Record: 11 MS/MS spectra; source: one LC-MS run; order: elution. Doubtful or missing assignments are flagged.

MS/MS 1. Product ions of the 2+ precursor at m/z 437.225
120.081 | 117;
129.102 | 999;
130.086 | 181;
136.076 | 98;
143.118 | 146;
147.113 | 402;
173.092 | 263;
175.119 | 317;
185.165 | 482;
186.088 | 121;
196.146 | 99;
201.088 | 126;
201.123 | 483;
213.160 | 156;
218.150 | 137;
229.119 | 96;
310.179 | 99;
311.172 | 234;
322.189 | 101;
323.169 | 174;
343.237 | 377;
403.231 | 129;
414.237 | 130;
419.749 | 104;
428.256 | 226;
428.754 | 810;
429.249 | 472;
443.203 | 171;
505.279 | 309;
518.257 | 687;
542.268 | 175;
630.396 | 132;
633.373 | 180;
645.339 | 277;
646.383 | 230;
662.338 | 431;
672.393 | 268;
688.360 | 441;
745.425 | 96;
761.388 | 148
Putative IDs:
1. ANGIDVER: secure, 98%
Bonds covered: 4 of 7; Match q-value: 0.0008; Source protein: Cytochrome c class I (Celly_1856, F0RCI2)
Annotation:
y4	518.257
y6	688.360
y1	175.119
y3	403.231
b2	186.088

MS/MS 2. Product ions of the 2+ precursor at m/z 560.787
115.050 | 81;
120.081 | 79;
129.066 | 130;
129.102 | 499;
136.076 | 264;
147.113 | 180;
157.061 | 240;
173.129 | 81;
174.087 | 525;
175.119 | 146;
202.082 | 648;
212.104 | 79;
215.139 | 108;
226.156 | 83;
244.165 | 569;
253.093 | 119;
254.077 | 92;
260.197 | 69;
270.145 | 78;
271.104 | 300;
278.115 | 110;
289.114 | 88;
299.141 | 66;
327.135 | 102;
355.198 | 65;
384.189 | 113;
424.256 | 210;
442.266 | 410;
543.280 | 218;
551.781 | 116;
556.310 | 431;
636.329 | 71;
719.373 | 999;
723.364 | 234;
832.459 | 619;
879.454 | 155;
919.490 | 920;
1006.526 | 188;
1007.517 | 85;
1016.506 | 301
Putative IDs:
1. NSSLYNPTPK: secure, 99%
Bonds covered: 8 of 9; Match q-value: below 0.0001; Source protein: Peptidoglycan glycosyltransferase (Celly_1413, F0RHX6)
Annotation:
y6	719.373
y8	919.490
b2	202.082
y7	832.459
y2	244.165
a2	174.087
y1-H2O	129.102
y5	556.310
y4	442.266
b3-H2O	271.104
Y immonium	136.076
y4-H2O	424.256
y9	1006.526
y1	147.113
parent-H2O(2+)	551.781
b4-H2O	384.189
YN internal	278.115
b3	289.114
y2-H2O	226.156
NP internal	212.104
y5-NH3(2+)	270.145

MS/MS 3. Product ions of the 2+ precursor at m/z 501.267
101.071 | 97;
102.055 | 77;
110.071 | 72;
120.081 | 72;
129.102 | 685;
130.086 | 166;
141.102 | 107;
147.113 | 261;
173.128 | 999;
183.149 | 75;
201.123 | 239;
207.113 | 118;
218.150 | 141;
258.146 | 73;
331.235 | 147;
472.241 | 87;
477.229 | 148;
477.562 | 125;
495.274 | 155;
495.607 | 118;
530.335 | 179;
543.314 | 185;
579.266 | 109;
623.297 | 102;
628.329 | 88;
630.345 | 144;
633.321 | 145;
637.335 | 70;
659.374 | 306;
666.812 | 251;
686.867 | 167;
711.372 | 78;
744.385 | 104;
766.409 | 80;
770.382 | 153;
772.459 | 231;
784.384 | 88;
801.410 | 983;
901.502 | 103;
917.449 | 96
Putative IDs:
1. SLGNSPDALK: secure, 99%
Bonds covered: 6 of 9; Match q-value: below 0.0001; Source protein: Valine--tRNA ligase (valS, F0RAM1)
Annotation:
a2	173.128
y8	801.410
y1-H2O	129.102
y1	147.113
b2	201.123
y5	543.314
y1-NH3	130.086
y3	331.235
y6	630.345
y7	744.385
y8-NH3	784.384
b3	258.146
Probable co-eluting peptide: KVEDKEIEAQLAK (3+), giving y2 218.150, b4 472.241, y6 659.374, y7 772.459, y8 901.502

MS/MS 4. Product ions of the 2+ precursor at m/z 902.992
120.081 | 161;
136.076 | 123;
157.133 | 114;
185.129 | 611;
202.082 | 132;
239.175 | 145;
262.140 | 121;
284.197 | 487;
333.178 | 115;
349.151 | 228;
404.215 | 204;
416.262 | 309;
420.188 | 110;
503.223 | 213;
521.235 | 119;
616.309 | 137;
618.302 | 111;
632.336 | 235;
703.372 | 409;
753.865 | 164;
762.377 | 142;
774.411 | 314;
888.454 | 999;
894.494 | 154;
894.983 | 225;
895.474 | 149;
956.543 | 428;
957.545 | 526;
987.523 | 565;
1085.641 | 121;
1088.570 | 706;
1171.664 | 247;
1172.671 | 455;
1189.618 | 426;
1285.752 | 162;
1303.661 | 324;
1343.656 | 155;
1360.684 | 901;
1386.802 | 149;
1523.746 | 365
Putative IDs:
1. NSFATISKPSAALIAADK: secure, 99%
Bonds covered: 9 of 17; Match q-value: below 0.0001; Source protein: Gliding motility-associated protein GldM (Celly_0757, F0RCB2)
Annotation:
y10	956.543
y12	1171.664
b3	349.151
b5-H2O	503.223
y4	404.215
F immonium	120.081
b6-H2O	616.309
b2	202.082
y2	262.140
b5	521.235
y3	333.178
b4	420.188

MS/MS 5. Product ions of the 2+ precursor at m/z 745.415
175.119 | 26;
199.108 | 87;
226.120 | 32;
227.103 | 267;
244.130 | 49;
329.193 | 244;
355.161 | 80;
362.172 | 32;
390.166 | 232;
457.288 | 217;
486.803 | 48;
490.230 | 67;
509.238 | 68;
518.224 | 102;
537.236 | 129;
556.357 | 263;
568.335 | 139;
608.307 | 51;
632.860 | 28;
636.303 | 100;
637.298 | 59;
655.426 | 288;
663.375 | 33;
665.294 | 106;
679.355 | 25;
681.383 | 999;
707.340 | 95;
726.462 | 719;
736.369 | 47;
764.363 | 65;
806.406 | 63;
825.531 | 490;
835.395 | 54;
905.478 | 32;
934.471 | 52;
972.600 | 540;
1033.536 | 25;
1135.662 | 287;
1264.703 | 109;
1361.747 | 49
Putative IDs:
1. GAPEYFVAVVKPGR: secure, 99%
Bonds covered: 11 of 13; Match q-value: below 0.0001; Source protein: Large ribosomal subunit protein uL16 (rplP, F0REZ9)
Annotation:
y12(2+)	681.383
y7	726.462
y9	972.600
y8	825.531
y6	655.426
y10	1135.662
PE internal	227.103
y5	556.357
y3	329.193
PEY internal	390.166
y4	457.288
y10(2+)	568.335
PEYF internal	537.236
y11	1264.703
b6	665.294
b5	518.224
PEYFV internal	636.303
PEYFVA internal	707.340
PE-CO internal	199.108
b4	355.161
a5	490.230
b7	764.363
a6	637.298
b8	835.395
b9	934.471
y12	1361.747
y9(2+)	486.803
a7	736.369
b3	226.120
y11(2+)	632.860
y1	175.119
b10	1033.536

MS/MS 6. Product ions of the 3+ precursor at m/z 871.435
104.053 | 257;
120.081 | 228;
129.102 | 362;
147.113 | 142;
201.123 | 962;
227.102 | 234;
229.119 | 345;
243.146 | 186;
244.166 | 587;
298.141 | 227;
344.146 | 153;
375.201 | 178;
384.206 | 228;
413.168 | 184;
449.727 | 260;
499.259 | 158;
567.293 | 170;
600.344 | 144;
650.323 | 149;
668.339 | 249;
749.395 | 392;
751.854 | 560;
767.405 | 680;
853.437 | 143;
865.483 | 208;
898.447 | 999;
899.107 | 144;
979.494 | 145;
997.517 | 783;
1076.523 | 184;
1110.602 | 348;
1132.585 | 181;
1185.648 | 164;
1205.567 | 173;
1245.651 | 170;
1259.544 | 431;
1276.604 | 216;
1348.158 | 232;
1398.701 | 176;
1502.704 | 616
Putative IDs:
1. VHTSAATVMVLPEAEDFDVQIDPK: secure, 99%
Bonds covered: 12 of 23; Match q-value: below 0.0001; Source protein: Peptide chain release factor 1 (prfA, F0RI97)
Annotation:
b9	898.447
TV internal	201.123
b10	997.517
b8	767.405
y13	1502.704
y2	244.166
y13(2+)	751.854
b8-H2O	749.395
y1-H2O	129.102
b11	1110.602
ID internal	229.119
b9(2+)	449.727
M immonium	104.053
b7	668.339
PE internal	227.102
F immonium	120.081
b8(2+)	384.206
PEA internal	298.141
y11	1276.604
y9	1076.523
b8-H2O(2+)	375.201
y10	1205.567
b6	567.293
b10(2+)	499.259
b7-H2O	650.323
b10-H2O	979.494
y5	600.344
y1	147.113

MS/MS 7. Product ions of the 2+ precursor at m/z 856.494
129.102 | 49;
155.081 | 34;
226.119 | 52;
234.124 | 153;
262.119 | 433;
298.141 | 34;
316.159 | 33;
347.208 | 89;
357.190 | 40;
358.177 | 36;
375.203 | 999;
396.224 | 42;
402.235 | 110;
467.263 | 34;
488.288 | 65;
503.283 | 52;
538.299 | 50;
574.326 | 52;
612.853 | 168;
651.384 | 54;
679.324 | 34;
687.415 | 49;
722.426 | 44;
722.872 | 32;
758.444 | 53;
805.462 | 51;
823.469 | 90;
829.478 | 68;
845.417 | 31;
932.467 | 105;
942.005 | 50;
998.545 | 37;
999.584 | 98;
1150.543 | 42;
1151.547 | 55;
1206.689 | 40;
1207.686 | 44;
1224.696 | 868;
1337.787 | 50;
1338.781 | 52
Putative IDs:
1. NFLIPQGLAALATPSAK: secure, 99%
Bonds covered: 9 of 16; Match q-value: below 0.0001; Source protein: Large ribosomal subunit protein bL9 (rplI, F0RHN5)
Annotation:
b3	375.203
y13	1224.696
b2	262.119
y13(2+)	612.853
a2	234.124
y4	402.235
y11	999.584
a3	347.208
y9	829.478
b4	488.288
y8	758.444
y5	503.283
y6	574.326
y14 isotope	1338.781
PQ internal	226.119
PQGLAA internal	538.299
y14	1337.787
y1-H2O	129.102
y13-H2O isotope	1207.686
IPQG internal	396.224
b3-H2O	357.190
y13-H2O	1206.689
b3-NH3	358.177
PQGLA internal	467.263

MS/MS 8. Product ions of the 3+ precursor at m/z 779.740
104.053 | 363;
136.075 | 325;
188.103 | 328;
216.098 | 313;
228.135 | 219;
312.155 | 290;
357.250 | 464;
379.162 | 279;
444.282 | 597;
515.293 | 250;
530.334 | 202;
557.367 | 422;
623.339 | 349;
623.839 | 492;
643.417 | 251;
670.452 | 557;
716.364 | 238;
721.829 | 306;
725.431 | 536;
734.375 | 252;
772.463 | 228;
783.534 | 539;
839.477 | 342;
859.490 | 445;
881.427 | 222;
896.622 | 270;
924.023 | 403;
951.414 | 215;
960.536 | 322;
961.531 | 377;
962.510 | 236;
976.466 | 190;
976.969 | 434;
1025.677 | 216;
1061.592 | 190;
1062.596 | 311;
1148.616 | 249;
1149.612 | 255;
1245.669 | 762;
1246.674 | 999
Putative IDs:
1. VGFESTLVQMPSTTSEIELLR: probable, 90%
Bonds covered: 9 of 20; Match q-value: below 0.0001; Source protein: Bifunctional protein FolD (folD, F0RF32)
Annotation:
y11 isotope	1246.674
y11	1245.669
y11(2+) isotope	623.839
y7	859.490
y8 isotope	961.531
M immonium	104.053
y11(2+)	623.339
y8	960.536
y10 isotope	1149.612
b7	734.375
y5	643.417
y10	1148.616
b7-H2O	716.364
y6	772.463
y4	530.334
y9	1061.592
Probable co-eluting peptide: IVRHEDMPFLEDGTPVDIVLNPLGVPSR (4+), giving y5 515.293, y7 725.431, y8 839.477, b7 881.427

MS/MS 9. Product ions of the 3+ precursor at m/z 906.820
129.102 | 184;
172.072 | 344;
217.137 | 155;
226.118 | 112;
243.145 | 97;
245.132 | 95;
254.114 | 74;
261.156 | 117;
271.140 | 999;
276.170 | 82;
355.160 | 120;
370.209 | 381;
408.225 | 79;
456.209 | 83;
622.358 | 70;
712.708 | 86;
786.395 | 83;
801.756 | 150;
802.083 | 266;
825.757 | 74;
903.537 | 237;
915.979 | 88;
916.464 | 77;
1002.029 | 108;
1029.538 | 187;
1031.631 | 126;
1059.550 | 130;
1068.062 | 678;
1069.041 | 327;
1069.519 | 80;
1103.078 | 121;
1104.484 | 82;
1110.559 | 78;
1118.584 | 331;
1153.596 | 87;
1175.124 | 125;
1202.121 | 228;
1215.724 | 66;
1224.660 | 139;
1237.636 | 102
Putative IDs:
1. NGVVITPQETSFDDAIKPIATLFKN: probable, 90%
Bonds covered: 10 of 24; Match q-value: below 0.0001; Source protein: Efflux transporter, RND family, MFP subunit (Celly_2349, F0RGW4)
Annotation:
b3	271.140
y19(2+)	1068.062
b4	370.209
b2	172.072
y20(2+)	1118.584
y8	903.537
y22(2+)	1224.660
y19-NH3(2+)	1059.550
y9	1031.631
y21(2+)	1175.124
PQE internal	355.160
y2	261.156
PQ internal	226.118
a3	243.145
TPQE internal	456.209
FK internal	276.170
y3	408.225
b3-NH3	254.114
y5	622.358

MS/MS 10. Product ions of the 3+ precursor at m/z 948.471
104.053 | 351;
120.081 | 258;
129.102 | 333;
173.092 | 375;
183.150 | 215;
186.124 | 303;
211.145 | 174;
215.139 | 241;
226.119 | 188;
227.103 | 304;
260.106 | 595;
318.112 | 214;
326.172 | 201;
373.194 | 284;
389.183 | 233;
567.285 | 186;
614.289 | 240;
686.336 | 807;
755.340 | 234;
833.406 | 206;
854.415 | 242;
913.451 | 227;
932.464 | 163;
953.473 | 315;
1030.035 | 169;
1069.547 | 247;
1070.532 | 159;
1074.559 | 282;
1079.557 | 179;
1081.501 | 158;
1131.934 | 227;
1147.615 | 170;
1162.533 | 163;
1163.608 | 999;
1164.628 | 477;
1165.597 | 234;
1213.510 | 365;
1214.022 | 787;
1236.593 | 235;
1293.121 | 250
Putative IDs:
1. VMDTTAFTLSQENELPIVVFDMNTK: uncertain, 60%
Annotation:
y10	1163.608
y3-NH3(2+)	173.092
M immonium	104.053
y1-H2O	129.102
y8	953.473
F immonium	120.081
y7	854.415
y6	755.340
y16(2+)	932.464

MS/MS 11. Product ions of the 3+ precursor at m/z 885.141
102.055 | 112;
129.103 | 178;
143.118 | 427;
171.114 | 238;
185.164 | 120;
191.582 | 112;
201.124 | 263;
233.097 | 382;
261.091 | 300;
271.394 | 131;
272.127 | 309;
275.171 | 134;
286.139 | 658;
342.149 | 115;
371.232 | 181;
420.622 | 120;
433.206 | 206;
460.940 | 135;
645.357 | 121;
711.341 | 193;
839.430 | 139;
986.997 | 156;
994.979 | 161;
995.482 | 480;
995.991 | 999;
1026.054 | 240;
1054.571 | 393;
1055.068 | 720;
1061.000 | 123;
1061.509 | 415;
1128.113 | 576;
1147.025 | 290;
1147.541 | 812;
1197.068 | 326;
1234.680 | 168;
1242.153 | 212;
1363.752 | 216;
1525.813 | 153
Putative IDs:
1. GIDIFGPDVLTYKQMLLQFAEVR: probable, 90%
Bonds covered: 7 of 22; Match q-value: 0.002; Source protein: NAD-dependent epimerase/dehydratase (Celly_3164, F0RE26)
Annotation:
y18(2+) isotope	1055.068
b3	286.139
y19(2+)	1128.113
a2	143.118
y18(2+)	1054.571
y17(2+)	1026.054
b2	171.114
y21(2+)	1242.153
DIFG internal	433.206
y10	1234.680
y12	1525.813
E immonium	102.055

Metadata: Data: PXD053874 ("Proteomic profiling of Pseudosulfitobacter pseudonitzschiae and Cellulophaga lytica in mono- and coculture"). The study's record names Cellulophaga lytica and Pseudosulfitobacter pseudonitzschiae. Cells harvested from RMAR agar plates, lysed in SDS/DTT buffer by sonication, digested using protein aggregation capture on microparticles; nano-LC (nLC1000) Orbitrap Exploris 480 data-dependent MS/MS, label-free quantification with MaxQuant. The sample: material: cells from agar colonies; medium: RMAR agar (1.2% agar). Protease for the digest: trypsin. Setup: Orbitrap Exploris 480, HCD.